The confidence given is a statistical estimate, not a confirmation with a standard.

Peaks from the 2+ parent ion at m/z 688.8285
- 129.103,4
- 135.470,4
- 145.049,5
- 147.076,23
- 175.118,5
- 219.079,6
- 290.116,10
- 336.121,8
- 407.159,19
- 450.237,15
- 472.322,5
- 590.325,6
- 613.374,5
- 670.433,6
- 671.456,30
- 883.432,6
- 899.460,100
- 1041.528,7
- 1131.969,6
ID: STM(+15.99)AAPPDNLRTS - fair, 80%
Measured neutral mass: 1375.642 Da
Ions assigned:
590.325,y5
899.460,y8
450.237,y8(2+)
1041.528,y10
336.121,b3
407.159,b4
219.079,M(+15.99)A internal
290.116,M(+15.99)AA internal

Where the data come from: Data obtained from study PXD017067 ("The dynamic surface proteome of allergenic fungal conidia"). Sample conditions: material: resting conidia. The protein sample was treated with trypsin for digestion. Instrument = Q Exactive.